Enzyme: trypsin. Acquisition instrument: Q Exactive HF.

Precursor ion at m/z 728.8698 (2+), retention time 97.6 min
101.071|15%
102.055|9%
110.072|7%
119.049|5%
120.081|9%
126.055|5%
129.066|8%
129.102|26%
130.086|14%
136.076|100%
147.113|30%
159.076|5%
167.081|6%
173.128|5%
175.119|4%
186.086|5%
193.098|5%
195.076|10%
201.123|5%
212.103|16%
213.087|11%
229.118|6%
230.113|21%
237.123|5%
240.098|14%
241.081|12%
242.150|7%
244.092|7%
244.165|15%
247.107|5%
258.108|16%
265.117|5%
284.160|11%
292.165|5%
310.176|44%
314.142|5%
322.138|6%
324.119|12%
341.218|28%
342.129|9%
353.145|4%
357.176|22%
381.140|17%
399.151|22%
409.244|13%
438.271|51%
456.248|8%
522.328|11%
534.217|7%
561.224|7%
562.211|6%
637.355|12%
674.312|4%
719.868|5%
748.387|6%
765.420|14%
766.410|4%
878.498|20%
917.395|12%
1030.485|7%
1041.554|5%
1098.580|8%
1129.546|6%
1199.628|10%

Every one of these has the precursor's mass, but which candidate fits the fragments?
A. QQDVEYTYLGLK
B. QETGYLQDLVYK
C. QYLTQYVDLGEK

QETGYLQDLVYK, labeled B.

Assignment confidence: 99%
Explained peaks: Imm-Y (136.076), y2 (310.176), y1 (147.113), y1-H2O (129.102), b4-NH3 (399.151), LQD internal (357.176), a2 (230.113), y7 (878.498), b2 (258.108), a1 (101.071), y1-NH3 (130.086), b2-H2O (240.098), y6 (765.420), y3 (409.244), b2-NH3 (241.081), b8-H2O (917.395), y5 (637.355), y4 (522.328), y10 (1199.628), Imm-E (102.055), b3-NH3 (342.129), y9 (1098.580), QDLV internal (456.248), QD internal (244.092), b9-H2O (1030.485), b5-H2O (561.224), LQ internal (242.150), TGY internal (322.138), b10-H2O (1129.546), DL internal (229.118), y6-NH3 (748.387), b5-NH3 (562.211), DL-CO internal (201.123), parent-H2O 2+ (719.868), y2-H2O (292.165), y8 (1041.554), TG internal (159.076), b6-H2O (674.312)